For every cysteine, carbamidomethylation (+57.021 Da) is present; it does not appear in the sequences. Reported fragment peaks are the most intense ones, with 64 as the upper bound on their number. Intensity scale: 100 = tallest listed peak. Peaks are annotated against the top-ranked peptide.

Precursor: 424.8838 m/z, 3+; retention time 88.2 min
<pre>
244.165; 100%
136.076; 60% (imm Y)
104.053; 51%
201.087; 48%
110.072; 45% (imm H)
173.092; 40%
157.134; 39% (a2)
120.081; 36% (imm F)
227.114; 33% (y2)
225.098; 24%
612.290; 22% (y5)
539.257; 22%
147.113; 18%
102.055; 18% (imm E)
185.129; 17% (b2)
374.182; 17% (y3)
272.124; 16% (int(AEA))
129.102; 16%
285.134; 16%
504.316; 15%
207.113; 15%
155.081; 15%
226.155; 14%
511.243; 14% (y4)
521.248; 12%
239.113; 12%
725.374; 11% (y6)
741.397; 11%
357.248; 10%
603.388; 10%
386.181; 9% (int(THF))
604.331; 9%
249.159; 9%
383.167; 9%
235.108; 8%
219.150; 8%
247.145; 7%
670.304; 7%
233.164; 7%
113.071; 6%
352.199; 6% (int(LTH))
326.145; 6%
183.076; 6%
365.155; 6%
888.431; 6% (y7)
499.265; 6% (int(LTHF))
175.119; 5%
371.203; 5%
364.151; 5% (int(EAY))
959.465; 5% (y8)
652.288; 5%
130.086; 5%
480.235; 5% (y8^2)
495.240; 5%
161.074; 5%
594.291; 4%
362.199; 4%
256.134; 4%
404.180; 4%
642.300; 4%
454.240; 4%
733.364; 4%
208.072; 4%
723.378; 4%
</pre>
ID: LAEAYLTHFHA
Estimated probability: 0.99
Modified residues: none
Chemical formula: C60H85N15O16
Calculated mass: 1271.6299 Da
Cleavages seen: 8 of 10
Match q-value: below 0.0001
From protein: Sialate O-acetylesterase domain-containing protein (LOC100808248, I1NFX6)
Position in protein: 246-256
Protein's organism: Glycine max
Neutral mass: 1271.630 Da

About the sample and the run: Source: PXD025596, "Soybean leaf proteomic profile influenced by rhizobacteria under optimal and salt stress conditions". The sample under study is from Glycine max. Proteins were subjected to digestion with trypsin. These spectra were measured on Q Exactive HF.